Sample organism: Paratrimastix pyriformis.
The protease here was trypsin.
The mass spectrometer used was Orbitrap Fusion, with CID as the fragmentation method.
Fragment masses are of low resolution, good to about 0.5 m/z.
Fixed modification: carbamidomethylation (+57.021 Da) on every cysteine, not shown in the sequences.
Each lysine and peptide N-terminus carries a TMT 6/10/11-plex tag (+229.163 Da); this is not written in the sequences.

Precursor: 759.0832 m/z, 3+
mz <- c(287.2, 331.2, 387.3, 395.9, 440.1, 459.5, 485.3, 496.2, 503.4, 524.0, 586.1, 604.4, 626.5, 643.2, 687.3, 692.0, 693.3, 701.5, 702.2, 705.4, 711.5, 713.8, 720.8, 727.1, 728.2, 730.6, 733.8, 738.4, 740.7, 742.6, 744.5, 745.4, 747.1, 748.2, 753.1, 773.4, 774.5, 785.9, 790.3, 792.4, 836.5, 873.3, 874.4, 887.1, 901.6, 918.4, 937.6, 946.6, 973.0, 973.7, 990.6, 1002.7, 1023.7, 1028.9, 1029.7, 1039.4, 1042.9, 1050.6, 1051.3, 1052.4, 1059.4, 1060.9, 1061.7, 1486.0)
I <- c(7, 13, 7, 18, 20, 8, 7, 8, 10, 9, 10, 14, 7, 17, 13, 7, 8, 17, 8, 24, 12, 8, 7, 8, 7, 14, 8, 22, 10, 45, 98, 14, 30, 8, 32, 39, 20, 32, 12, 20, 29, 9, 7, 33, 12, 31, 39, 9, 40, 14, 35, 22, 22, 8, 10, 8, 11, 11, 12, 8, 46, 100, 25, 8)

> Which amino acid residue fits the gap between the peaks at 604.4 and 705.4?
The peaks are 101.0 apart, matching threonine (T) with residue mass 101.0.

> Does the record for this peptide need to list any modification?
No, nothing to report.

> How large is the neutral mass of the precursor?
2274.228 Da; that is (m/z − 1.00728) times 3.

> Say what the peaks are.
b1 331.2 | y7++ 395.9 | b3-H2O 485.3 | b3 503.4 | y9++ 524.0 | b4 604.4 | y12++ or y19-H2O+++ 643.2 | b5-H2O 687.3 | b5 705.4 | y14++ 742.6 | prec-H2O+++ 753.1 | y15++ 785.9 | y7 790.3 | b6 792.4 | y16++ 836.5 | y17++ 887.1 | y8-NH3 901.6 | y8 or b16++ 918.4 | y18++ 937.6 | y19++ 973.0 | b8 990.6 | b18++ 1002.7 | b19++ 1051.3

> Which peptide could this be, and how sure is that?
  TATTTSPTPAAQQPPRPAPR [99%]

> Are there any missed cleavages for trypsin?
No, none.

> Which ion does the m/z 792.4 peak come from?
What appears at m/z 792.4 is b6, namely the first 6 residues (TATTTS), charge 1+.